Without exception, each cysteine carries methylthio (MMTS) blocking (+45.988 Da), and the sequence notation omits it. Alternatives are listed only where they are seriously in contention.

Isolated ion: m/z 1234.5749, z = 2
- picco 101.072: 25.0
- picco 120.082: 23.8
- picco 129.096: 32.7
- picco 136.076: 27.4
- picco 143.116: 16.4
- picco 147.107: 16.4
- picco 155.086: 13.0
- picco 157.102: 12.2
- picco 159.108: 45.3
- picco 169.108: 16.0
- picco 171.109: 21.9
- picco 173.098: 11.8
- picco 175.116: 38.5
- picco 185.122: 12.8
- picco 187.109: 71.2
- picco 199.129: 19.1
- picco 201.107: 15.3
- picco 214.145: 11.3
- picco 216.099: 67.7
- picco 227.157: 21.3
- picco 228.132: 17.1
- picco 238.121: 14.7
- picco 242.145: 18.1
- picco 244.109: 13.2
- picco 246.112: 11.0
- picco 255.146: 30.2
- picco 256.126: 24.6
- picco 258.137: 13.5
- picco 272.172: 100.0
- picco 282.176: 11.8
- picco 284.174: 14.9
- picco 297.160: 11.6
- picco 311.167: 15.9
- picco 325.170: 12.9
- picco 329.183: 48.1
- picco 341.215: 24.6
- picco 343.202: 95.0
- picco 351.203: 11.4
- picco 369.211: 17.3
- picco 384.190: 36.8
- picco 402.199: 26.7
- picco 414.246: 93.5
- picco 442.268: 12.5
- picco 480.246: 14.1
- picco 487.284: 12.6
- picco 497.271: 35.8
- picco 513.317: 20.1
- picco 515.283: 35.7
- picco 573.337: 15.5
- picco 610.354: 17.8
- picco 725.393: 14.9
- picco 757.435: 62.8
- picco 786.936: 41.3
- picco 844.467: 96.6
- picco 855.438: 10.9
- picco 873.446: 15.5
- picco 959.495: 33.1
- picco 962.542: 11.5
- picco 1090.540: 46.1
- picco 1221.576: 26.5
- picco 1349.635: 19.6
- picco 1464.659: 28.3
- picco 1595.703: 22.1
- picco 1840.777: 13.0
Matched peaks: 272.172 y2, 414.246 y4, 513.317 y5, 757.435 y7, 844.467 y8, 959.495 y9, 1090.540 y10, 1221.576 y11, 1349.635 y12, 1464.659 y13, 1595.703 y14, 1840.777 y16, 187.109 b2, 402.199 b4, 515.283 b5, 873.446 b8, 255.146 y2-NH3, 256.126 b3-H2O, 384.190 b4-H2O, 497.271 b5-H2O, 610.354 b6-H2O, 855.438 b8-H2O, 487.284 a5, 216.099 SQ internal, 228.132 LN internal, 329.183 SQL internal, 442.268 SQLL internal, 101.072 immonium Q, 120.082 immonium F
Match: SVSQLLNMMDQMMDSPFVAAPR
Confidence: confident
Calculated monoisotopic mass: 2467.1368 Da; Matched intensity: 60%; Bonds covered: 15 of 21; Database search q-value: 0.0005; Protein: SHSP domain-containing protein (KY290_034691, A0ABQ7U5R2); Location: 81-102; Organism: Solanum tuberosum; Observed mass: 2467.135 Da; Order taken from the database: S1-V2, S3-Q4, N7-M8, P16-F17, P21-R22

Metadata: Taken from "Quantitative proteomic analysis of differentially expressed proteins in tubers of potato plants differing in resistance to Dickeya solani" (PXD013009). The sample was prepared from Solanum tuberosum. Sample conditions: material: tuber tissue. Digestion: trypsin. Data acquired on Q Exactive.